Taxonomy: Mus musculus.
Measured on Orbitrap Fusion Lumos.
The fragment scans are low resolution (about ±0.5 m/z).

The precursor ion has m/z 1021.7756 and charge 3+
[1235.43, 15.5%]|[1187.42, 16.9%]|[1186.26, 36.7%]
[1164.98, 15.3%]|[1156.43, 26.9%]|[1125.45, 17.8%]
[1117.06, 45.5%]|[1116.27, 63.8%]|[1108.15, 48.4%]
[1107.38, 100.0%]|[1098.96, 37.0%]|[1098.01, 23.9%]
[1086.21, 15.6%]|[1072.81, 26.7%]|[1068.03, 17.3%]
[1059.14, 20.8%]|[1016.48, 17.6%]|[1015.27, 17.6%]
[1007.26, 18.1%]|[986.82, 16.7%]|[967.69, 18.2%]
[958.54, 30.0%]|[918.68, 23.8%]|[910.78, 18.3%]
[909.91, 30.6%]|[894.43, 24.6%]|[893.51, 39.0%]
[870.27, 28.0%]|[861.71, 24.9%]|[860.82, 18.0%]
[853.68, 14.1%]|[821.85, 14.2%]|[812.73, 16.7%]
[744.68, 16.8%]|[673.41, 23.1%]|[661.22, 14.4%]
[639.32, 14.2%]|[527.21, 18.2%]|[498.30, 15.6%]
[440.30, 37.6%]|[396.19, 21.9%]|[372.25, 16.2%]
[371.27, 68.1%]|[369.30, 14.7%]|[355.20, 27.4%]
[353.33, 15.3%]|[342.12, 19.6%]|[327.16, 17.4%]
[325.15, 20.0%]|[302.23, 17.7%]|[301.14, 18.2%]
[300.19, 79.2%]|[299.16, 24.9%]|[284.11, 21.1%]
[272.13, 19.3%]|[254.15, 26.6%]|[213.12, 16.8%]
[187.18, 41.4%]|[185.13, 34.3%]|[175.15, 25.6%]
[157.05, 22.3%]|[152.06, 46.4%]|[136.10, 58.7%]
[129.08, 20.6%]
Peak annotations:
ion	m/z
y1 +R	175.15
y3 +PV	371.27
b2 +LA	185.13
b3 +D	300.19
b24 2+	1235.43
y3-H2O	353.33
y4-H3PO4	440.30
y15-H3PO4 2+	821.85
b24-H3PO4 2+	1186.26
a3	272.13
y1-H2O or a2	157.05
imm Y	136.10
y3 iso1	372.25
Ranking:
#1 LADVS(ph)APSGGPPPPHS(ph)PYSGPPSRGS(ph)PVR - 35%
#2 LADVS(ph)APSGGPPPPHS(ph)PYSGPPS(ph)RGSPVR - 10%
#3 LADVS(ph)APSGGPPPPHSPYS(ph)GPPSRGS(ph)PVR - 10%
#4 LADVS(ph)APSGGPPPPHS(ph)PYS(ph)GPPSRGSPVR - 10%
#5 none of these - 35%
These differ only in where the modification sits.
Neutral mass: 3062.305 Da